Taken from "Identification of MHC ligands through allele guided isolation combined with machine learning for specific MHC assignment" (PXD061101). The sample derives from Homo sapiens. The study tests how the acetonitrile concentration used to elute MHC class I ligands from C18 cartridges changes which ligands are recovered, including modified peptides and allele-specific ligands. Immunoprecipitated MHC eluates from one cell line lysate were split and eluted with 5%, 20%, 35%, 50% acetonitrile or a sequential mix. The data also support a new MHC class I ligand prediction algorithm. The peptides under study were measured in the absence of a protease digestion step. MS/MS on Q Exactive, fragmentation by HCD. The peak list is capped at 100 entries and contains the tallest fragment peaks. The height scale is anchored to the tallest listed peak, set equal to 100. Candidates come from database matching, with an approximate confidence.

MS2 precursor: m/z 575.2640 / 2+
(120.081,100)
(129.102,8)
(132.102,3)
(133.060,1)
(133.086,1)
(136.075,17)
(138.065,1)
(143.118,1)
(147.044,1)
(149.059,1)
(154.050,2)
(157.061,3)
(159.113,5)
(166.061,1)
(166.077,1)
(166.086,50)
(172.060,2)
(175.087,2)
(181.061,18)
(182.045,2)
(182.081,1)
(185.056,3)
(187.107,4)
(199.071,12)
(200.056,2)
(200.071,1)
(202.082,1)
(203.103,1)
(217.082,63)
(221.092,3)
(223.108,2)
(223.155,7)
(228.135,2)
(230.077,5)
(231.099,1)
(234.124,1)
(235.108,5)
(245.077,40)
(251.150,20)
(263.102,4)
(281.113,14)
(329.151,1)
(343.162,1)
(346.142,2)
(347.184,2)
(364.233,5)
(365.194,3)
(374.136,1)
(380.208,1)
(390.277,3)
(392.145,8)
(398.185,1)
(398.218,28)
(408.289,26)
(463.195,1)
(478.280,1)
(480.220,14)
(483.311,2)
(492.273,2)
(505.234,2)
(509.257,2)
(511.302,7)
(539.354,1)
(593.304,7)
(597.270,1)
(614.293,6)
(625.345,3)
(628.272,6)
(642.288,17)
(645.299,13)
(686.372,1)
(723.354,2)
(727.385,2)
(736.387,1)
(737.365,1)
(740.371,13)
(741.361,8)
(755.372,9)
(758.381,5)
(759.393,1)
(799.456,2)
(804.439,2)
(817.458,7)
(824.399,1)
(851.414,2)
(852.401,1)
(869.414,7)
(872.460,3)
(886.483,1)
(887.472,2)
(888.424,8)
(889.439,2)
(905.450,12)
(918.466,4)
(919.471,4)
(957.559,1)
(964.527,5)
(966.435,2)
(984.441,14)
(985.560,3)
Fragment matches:
- 166.09: y1
- 281.11: y2
- 645.30: y5
- 758.38: y6
- 905.45: y7
- 245.08: b2
- 392.15: b3
- 505.23: b4
- 642.29: b5
- 755.37: b6
- 869.41: b7
- 984.44: b8
- 263.10: y2-H2O
- 628.27: y5-NH3
- 740.37: y6-H2O
- 741.36: y6-NH3
- 888.42: y7-NH3
- 374.14: b3-H2O
- 737.37: b6-H2O
- 966.44: b8-H2O
- 217.08: a2
- 614.29: a5
- 202.08: int ND-CO
- 223.16: int LH-CO
- 228.14: int IN
- 230.08: int ND
- 251.15: int LH
- 343.16: int IND
- 364.23: int LHI
- 365.19: int HIN
- 398.22: int FLH
- 478.28: int LHIN
- 480.22: int HIND
- 511.30: int FLHI
- 120.08: imm. F
ID: DEFLHINDF (near certain, 99%)
Formula: C53H72N12O17; Monoisotopic mass: 1148.5138 Da; Mass error: -0.3 ppm; Intensity explained: 70%; Backbone bonds with an ion: 7 of 8; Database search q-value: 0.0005; From protein: Eukaryotic translation initiation factor 4 gamma 3 (EIF4G3, O43432); Position in protein: 1231-1239; Protein's organism: Homo sapiens